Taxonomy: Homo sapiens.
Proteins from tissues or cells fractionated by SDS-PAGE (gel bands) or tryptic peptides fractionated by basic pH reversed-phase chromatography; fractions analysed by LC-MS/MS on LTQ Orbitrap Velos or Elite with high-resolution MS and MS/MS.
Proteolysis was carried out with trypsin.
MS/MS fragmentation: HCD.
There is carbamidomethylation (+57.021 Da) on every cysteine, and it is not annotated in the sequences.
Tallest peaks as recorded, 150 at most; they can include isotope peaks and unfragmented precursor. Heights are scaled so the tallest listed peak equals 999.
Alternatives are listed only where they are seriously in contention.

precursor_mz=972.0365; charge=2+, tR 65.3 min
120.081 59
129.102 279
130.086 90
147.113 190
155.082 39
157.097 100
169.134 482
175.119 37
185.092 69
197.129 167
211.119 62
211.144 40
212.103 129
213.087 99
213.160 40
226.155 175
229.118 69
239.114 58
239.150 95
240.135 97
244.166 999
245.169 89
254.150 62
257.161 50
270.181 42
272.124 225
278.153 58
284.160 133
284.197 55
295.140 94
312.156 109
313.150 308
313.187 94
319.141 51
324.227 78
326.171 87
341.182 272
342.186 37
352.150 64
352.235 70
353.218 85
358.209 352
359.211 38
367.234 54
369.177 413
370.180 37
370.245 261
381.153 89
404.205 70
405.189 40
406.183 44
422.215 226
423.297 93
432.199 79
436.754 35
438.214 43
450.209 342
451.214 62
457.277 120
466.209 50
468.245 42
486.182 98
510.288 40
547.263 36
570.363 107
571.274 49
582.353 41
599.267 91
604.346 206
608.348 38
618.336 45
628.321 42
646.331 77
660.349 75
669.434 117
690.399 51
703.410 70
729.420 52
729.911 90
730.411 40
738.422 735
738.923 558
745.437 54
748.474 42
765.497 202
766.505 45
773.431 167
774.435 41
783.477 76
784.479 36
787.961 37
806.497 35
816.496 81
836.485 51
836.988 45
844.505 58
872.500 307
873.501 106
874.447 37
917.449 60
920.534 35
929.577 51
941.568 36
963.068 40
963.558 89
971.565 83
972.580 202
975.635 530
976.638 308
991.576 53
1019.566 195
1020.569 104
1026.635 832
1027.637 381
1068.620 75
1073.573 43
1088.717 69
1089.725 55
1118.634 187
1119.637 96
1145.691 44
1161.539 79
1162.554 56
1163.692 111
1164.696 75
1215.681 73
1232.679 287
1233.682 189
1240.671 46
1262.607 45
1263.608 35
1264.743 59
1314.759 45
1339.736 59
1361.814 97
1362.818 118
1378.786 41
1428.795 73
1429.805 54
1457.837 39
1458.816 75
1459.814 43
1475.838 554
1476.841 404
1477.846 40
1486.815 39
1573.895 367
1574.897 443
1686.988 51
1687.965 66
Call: (carb)-IDPVPNTHPLLVFVNPK
Estimated confidence: 0.90
Mods: carbamylation on the N-terminus
Formula: C91H143N23O24
Calculated monoisotopic mass: 1942.0676 Da
Mass error: -4.7 ppm
Intensity explained: 60%
Bonds covered: 16 of 16
Source protein: Diacylglycerol kinase alpha (DGKA, P23743)
Location: 368-384
Measured neutral mass: 1942.058 Da
Ion assignments:
  120.081 imm. F
  129.102 a1
  130.086 y1-NH3
  147.113 y1
  157.097 b1
  169.134 int. PV-CO
  185.092 int. DP-CO
  197.129 int. PV
  211.119 int. TH-CO
  211.144 int. PL
  212.103 int. PN
  213.087 int. DP
  213.160 int. LV
  226.155 y2-H2O
  239.114 int. TH
  244.166 y2
  245.169 y2 M+1
  272.124 b2
  295.140 int. PNT-H2O
  312.156 int. DPV
  313.150 int. PNT
  324.227 int. PLL
  341.182 a3
  342.186 a3 M+1
  358.209 y3
  359.211 y3 M+1
  369.177 b3
  370.180 b3 M+1
  423.297 int. PLLV
  450.209 int. PNTH
  451.214 int. PNTH M+1
  457.277 y4
  468.245 b4
  547.263 int. PNTHP
  570.363 int. PLLVF
  582.353 y10²⁺
  604.346 y5
  646.331 int. PVPNTH
  660.349 int. PNTHPL
  669.434 int. PLLVFV
  703.410 y6
  729.420 y13-H2O²⁺
  729.911 y13-NH3²⁺
  730.411 y13-NH3²⁺ M+1
  738.422 y13²⁺
  738.923 y13²⁺ M+1
  787.961 y14²⁺
  816.496 y7
  836.485 y15²⁺
  836.988 y15²⁺ M+1
  917.449 b8
  929.577 y8
  1026.635 y9
  1027.637 y9 M+1
  1163.692 y10
  1164.696 y10 M+1
  1240.671 b11
  1264.743 y11
  1339.736 b12
  1378.786 y12
  1457.837 y13-H2O
  1458.816 y13-NH3
  1459.814 y13-NH3 M+1
  1475.838 y13
  1476.841 y13 M+1
  1477.846 y13 M+2
  1486.815 b13
  1574.897 y14